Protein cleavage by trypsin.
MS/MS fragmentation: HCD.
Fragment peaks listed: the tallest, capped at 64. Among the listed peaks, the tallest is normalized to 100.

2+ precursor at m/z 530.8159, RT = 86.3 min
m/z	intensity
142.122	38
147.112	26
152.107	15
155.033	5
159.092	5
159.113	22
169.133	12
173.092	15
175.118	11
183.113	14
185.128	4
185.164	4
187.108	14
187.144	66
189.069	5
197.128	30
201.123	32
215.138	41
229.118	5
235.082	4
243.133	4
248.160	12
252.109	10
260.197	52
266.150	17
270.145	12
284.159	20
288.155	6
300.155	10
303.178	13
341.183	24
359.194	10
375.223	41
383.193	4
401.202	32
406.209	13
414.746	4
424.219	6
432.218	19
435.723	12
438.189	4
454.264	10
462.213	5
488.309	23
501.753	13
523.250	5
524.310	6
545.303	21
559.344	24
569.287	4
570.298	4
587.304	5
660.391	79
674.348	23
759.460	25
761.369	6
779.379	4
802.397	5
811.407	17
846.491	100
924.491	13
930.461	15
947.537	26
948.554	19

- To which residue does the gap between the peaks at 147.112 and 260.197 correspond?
  A residue mass of 113.084, that of leucine or isoleucine (L/I), matches the observed gap of 113.085.

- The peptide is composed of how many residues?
  Number of residues: 10.

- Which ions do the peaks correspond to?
  m/z 846.491: y(8)
m/z 660.391: y(6)
m/z 187.144: a(2)
m/z 260.197: y(2)
m/z 215.138: b(2)
m/z 375.223: y(3)
m/z 401.202: internal-TAID
m/z 201.123: internal-VT
m/z 197.128: b(2)-H2O
m/z 147.112: y(1)
m/z 947.537: y(9)
m/z 759.460: y(7)
m/z 559.344: y(5)
m/z 488.309: y(4)
m/z 159.113: internal-SV-CO
m/z 284.159: b(3)-H2O
m/z 173.092: internal-TA
m/z 187.108: internal-SV
m/z 183.113: internal-VT-H2O
m/z 270.145: internal-TSV-H2O
m/z 359.194: internal-SVTA
m/z 300.155: internal-AID
m/z 288.155: internal-TSV
m/z 414.746: y(8)-H2O++
m/z 185.128: internal-AI

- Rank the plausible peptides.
  LTSVTAIDLK
ID confidence: firm
Alternative assignments: none
Apparently also in the isolation window: EVNHWLHELEAGR (3+, m/z 530.60): y(1) 175.118, b(2) 229.118, y(3) 303.178, y(4) 432.218, y(5) 545.303, y(6) 674.348, b(6) 779.379, y(7) 811.407, y(8) 924.491